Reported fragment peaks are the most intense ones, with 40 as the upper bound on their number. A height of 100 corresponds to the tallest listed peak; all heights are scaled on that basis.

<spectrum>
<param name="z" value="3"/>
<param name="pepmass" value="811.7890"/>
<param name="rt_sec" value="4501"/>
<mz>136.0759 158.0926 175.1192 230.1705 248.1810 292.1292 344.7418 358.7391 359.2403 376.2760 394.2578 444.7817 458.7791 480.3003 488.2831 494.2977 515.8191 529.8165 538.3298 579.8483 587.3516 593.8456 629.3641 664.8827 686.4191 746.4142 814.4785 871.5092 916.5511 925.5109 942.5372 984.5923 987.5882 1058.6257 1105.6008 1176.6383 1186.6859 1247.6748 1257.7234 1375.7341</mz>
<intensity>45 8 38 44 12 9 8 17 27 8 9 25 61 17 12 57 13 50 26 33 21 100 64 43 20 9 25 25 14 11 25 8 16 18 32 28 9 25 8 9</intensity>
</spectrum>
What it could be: {"(+229.16)-K(+229.16)EAEAAQAAYQQVVEALR": "99%"}
Calculated monoisotopic mass: 2432.3429 Da
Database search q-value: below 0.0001
Measured neutral mass: 2432.345 Da
Peak labels:
- Imm-Y, 136.0759
- y1-NH3+, 158.0926
- y1+, 175.1192
- tag ion, 230.1705
- internal YQ, 292.1292
- b2++, 358.7391
- y3+, 359.2403
- b3++, 394.2578
- b4++, 458.7791
- y4+, 488.2831
- b5++, 494.2977
- b6++, 529.8165
- y5+, 587.3516
- b7++, 593.8456
- b8++, 629.3641
- b9++, 664.8827
- y6+, 686.4191
- b10++, 746.4142
- y7+, 814.4785
- b4+, 916.5511
- y8-NH3+, 925.5109
- y8+, 942.5372
- b5+, 987.5882
- b6+, 1058.6257
- y9+, 1105.6008
- y10+, 1176.6383
- b7+, 1186.6859
- y11+, 1247.6748
- b8+, 1257.7234
- y12+, 1375.7341

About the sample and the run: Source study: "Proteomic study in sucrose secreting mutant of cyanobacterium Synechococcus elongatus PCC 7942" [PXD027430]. The sample originates from Synechococcus elongatus PCC 7942 = FACHB-805. Protein digestion was performed with trypsin. Recorded on Q Exactive HF.